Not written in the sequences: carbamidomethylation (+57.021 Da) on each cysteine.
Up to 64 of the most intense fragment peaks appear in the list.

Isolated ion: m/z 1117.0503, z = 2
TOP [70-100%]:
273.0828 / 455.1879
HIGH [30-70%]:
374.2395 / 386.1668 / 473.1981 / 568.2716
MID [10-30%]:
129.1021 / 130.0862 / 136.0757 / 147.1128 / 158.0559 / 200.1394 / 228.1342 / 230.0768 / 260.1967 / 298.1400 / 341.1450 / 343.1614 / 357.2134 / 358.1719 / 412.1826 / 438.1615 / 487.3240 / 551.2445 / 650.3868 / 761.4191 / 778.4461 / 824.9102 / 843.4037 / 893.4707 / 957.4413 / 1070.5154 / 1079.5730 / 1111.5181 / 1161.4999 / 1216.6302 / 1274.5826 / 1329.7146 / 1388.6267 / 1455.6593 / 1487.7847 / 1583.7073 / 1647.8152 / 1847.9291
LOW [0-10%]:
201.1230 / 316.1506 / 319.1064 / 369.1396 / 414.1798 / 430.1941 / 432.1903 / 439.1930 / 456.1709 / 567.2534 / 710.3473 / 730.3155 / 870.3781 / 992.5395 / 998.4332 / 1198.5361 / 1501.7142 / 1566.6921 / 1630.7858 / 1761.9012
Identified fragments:
y1-H2O 129.1021
y1-NH3 130.0862
immonium Y 136.0757
y1 147.1128
b1 158.0559
int. LN-CO 200.1394
int. LS 201.1230
int. LN 228.1342
y2 260.1967
b2 273.0828
int. DLS-H2O 298.1400
int. DLS 316.1506
int. CGT 319.1064
int. VDQ 343.1614
y3-NH3 357.2134
a3 358.1719
b3-NH3 369.1396
y3 374.2395
b3 386.1668
int. SVDQ 430.1941
int. ICGT 432.1903
int. HSVD 439.1930
b4-H2O 455.1879
b4-NH3 456.1709
b4 473.1981
y4 487.3240
b5-H2O 568.2716
y5 650.3868
y6-NH3 761.4191
y6 778.4461
y7 893.4707
y8 992.5395
y9 1079.5730
y10 1216.6302
y11 1329.7146
b13 1455.6593
y13 1487.7847
b14-NH3 1566.6921
b14 1583.7073
y14-NH3 1630.7858
y14 1647.8152
y16 1847.9291
Top candidate: [Carbamyl]-NDLSICGTLHSVDQYLNIK - 99%
Mass error: +0.7 ppm | Matched intensity: 79% | Bonds covered: 17 of 18 | Protein's organism: Homo sapiens | Order not fixed by the main ion series: G7-T8

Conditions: Sample source (organism): Homo sapiens. The digest was prepared with trypsin. The data were collected using HCD fragmentation.